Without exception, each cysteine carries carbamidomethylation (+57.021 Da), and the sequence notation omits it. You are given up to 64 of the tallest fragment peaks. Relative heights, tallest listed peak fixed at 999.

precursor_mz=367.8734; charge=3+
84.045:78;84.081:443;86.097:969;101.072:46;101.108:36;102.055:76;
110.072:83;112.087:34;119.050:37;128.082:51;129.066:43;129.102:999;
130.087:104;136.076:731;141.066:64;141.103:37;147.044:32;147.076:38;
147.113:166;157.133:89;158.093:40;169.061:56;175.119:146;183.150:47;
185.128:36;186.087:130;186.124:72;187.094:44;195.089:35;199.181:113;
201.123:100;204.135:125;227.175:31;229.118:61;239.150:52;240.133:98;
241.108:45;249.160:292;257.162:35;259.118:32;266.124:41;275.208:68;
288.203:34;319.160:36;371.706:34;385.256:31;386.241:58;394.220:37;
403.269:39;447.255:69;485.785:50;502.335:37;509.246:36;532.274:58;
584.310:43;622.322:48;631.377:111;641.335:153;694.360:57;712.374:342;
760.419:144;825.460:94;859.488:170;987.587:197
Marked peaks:
y1: 147.113
y2: 204.135
y3: 319.160
y4: 447.255
y5: 584.310
y6: 641.335
y7: 712.374
y8: 825.460
y1-H2O: 129.102
y1-NH3: 130.087
y2-H2O: 186.124
y7-H2O: 694.360
a2: 249.160
int. AG-CO: 101.072
int. AG: 129.066
int. IA-CO: 157.133
int. IA: 185.128
int. GH: 195.089
int. II-CO: 199.181
int. II: 227.175
int. AGH: 266.124
int. AGHK: 394.220
immonium K-NH3: 84.081
immonium L/I: 86.097
immonium K: 101.108
immonium H: 110.072
immonium Y: 136.076
Rank 1: YIIAGHKDGK
Estimated confidence: very strong
Runners-up: nothing close
PTMs: none
Calculated monoisotopic mass: 1100.5978 Da
Error: +0.5 ppm
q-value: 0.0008
Protein: Eukaryotic translation initiation factor 3 subunit I (TIF34, P40217)
Location: 167-176
Species: Saccharomyces cerevisiae
Precursor neutral mass: 1100.598 Da
Residues whose order the peaks leave open: Y1-I2

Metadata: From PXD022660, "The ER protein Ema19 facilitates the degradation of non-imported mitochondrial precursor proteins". The study covers Chlamydomonas reinhardtii and Saccharomyces cerevisiae. Proteolysis was carried out with trypsin. Instrument | Q Exactive HF. The peak lists were processed by MaxQuant, which moves fragments of known charge to their 1+ m/z.